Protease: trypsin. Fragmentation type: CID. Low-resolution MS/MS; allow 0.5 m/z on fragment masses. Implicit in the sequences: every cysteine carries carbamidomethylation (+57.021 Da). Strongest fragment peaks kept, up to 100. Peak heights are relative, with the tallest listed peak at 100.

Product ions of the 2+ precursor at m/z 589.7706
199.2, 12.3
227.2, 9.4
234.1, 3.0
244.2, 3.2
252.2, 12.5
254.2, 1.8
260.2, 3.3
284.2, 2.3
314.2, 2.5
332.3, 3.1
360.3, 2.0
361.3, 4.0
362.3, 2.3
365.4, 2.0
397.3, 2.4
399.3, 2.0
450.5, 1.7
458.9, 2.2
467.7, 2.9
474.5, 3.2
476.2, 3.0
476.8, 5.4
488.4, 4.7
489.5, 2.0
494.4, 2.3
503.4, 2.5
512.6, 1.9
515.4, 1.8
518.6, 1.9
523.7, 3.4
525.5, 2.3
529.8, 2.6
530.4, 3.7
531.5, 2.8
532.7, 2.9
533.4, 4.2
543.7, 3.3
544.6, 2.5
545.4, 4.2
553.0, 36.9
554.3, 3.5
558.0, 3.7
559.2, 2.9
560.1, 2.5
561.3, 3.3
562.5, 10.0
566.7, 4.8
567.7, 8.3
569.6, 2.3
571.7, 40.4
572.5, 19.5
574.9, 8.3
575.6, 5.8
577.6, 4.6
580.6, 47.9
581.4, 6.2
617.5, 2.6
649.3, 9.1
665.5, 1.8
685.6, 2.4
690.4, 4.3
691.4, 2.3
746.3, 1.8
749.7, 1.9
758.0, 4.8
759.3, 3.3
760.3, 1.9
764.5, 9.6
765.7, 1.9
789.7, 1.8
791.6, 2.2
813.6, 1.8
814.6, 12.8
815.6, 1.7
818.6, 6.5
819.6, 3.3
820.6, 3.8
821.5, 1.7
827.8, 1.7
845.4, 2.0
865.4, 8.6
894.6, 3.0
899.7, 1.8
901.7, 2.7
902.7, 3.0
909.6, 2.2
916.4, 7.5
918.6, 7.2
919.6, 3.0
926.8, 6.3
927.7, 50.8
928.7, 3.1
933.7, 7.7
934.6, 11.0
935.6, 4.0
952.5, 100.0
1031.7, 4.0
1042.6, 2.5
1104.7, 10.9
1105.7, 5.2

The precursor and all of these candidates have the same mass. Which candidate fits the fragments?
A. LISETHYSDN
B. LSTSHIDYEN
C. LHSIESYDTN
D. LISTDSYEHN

Select D (LISTDSYEHN). b and y ion matches: 8 for A, 4 for B, 6 for C and 14 for D.

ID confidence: almost certain
Peak assignments:
y3	399.3
y4	562.5
y5	649.3
y6	764.5
y7	865.4
y8	952.5
b2	227.2
b3	314.2
b5	530.4
b6	617.5
b8	909.6
y2-H2O	252.2
y8-H2O	934.6
b4-H2O	397.3
a2	199.2
p-H2O^2	580.6
y8-H2O isotope	935.6